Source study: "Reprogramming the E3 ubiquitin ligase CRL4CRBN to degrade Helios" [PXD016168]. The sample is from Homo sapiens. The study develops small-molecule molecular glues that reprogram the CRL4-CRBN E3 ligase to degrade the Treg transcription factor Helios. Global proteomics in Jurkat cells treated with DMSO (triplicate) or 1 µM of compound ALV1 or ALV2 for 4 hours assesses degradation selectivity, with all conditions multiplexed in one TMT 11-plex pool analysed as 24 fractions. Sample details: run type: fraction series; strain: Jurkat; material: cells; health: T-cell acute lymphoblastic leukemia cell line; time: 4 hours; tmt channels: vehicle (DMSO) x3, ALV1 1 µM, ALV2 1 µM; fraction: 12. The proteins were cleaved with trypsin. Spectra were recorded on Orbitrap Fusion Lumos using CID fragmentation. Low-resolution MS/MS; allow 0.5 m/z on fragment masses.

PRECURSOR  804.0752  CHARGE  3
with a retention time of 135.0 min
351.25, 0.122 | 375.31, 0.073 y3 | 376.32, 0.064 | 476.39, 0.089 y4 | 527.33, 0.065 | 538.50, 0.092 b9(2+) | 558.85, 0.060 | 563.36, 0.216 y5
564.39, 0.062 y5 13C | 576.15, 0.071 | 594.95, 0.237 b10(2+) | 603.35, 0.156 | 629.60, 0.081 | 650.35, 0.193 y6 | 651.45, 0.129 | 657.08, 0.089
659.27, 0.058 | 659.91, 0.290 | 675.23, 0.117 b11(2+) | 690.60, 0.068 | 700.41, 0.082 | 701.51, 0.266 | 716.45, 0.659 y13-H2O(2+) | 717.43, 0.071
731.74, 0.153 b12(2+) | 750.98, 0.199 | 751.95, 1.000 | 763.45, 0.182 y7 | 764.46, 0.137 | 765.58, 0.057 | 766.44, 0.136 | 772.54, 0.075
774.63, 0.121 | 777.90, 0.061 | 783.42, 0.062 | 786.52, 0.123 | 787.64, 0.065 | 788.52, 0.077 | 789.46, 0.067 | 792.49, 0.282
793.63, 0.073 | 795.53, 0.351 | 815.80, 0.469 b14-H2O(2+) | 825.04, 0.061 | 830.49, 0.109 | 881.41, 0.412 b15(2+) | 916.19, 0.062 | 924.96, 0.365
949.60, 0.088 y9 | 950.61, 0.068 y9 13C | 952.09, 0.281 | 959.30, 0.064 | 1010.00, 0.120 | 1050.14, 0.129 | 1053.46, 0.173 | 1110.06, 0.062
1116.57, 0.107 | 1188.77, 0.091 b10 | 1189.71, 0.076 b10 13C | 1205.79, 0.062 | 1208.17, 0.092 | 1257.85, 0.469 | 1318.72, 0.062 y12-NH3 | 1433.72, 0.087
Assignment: (+229.16)-SGSADGEQNLC(+57.02)LSVLSSTSLR 0.90
Theoretical neutral mass: 2409.2009 Da | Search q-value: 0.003 | Organism: Homo sapiens | Measured neutral mass: 2409.204 Da | Order taken from the database: S1-N9, S13-V14, S19-R21